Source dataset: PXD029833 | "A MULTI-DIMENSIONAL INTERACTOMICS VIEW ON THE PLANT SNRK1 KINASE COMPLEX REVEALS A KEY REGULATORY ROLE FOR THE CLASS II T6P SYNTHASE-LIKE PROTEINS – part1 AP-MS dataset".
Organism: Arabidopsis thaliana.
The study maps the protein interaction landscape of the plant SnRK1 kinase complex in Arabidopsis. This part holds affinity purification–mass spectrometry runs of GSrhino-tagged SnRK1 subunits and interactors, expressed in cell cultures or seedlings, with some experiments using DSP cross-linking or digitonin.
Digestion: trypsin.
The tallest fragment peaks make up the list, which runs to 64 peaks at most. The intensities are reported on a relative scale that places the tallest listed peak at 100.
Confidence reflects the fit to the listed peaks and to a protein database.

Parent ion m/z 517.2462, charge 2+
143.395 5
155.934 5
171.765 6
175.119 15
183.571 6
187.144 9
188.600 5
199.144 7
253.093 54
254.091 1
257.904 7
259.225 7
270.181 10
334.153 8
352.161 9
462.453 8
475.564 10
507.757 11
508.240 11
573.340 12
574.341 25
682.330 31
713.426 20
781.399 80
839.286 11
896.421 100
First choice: HDGIHDSPR - probable, 85%
Mods: none
Molecular formula: C42H64N16O15
Calculated mass: 1032.4737 Da
Mass error: +4.0 ppm
Intensity explained: 55%
Backbone bonds with an ion: 3 of 8
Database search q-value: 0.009
From protein: Alkaline/neutral invertase CINV1 (CINV1, Q9LQF2)
Species: Arabidopsis thaliana
Precursor neutral mass: 1032.478 Da
Order not shown by the fragments: G3-P8
What each peak is: 175.119 -> y1+; 253.093 -> b2+; 508.240 -> parent-H2O++; 781.399 -> y7+; 896.421 -> y8+